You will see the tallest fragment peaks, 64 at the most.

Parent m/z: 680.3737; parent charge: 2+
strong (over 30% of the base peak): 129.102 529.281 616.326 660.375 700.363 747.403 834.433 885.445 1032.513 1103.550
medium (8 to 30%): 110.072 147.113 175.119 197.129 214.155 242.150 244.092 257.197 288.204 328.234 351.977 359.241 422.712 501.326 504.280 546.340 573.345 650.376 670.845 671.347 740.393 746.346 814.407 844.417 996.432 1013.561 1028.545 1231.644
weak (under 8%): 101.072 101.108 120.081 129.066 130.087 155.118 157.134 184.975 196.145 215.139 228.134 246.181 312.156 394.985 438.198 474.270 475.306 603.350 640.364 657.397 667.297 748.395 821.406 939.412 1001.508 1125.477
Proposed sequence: KKAFANPEDALR
Assignment confidence: firm, 99%
Modified residues: none
Molecular formula: C60H98N18O18
Error: +1.6 ppm
Share of listed intensity explained: 40%
Backbone bonds with an ion: 10 of 11
From protein: Prostaglandin E synthase (PTGES, O14684)
Protein positions: 41-52
Organism: Homo sapiens
Precursor neutral mass: 1358.733 Da
Residues whose order the peaks leave open: P7-E8
Fragment matches: a1 = 101.11; immonium F = 120.08; y1 = 175.12; b2 = 257.20; y2 = 288.20; b3 = 328.23; y3 = 359.24; y4 = 474.27; b4 = 475.31; b5 = 546.34; y11²⁺ = 616.33; y6 = 700.36; y7 = 814.41; y8 = 885.45; b9 = 1001.51; y9 = 1032.51; y10 = 1103.55; y11 = 1231.64

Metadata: The sample derives from Homo sapiens. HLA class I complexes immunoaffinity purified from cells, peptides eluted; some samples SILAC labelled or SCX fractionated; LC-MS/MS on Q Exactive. The sample: strain: HCC1937; material: cells; extract: HLA class I bound peptides (immunoprecipitation); method: Q Exactive. MS2 fragmentation method: HCD.